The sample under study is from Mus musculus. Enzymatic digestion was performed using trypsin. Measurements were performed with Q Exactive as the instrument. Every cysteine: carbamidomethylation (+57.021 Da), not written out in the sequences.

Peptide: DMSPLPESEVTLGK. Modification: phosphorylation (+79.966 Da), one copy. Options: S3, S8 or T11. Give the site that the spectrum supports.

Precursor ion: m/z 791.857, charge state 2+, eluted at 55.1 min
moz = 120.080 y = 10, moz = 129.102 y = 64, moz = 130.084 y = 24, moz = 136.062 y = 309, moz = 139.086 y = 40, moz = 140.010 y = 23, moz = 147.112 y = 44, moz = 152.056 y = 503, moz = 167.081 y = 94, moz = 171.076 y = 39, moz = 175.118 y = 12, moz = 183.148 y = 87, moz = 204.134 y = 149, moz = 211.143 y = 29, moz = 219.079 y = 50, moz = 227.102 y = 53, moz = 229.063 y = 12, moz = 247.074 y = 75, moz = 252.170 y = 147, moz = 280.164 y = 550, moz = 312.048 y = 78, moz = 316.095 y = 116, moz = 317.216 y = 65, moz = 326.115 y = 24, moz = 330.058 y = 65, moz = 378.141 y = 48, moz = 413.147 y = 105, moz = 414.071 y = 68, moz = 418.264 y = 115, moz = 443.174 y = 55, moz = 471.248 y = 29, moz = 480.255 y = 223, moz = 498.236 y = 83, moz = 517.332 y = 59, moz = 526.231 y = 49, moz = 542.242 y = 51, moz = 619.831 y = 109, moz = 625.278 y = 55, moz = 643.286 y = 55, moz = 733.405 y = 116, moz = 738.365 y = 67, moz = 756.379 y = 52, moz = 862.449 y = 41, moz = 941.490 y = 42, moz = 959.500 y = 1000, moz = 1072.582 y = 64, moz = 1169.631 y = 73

Compatible with y9^2 at 480.255, y7 at 733.405 and y9 at 959.500: S3. Not compatible: S8. Modification at S3 explains y9^2 at 480.255, y7 at 733.405 and y9 at 959.500; modification at T11 does not. The modification lies on S3, hence DMS(ph)PLPESEVTLGK.

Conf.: 0.99
Identified fragments:
147.112,y1
204.134,y2
317.216,y3
418.264,y4
517.332,y5
733.405,y7
862.449,y8
959.500,y9
480.255,y9^2
1072.582,y10
1169.631,y11
247.074,b2
414.071,b3
129.102,y1-18
130.084,y1-17
941.490,y9-18
471.248,y9-18^2
619.831,y12-98^2
229.063,b2-18
316.095,b3-98
413.147,b4-98
526.231,b5-98
219.079,a2
183.148,internal PL-28
211.143,internal PL
227.102,internal PE
378.141,internal S(ph)PL
443.174,internal PESE
542.242,internal PESEV
643.286,internal PESEVT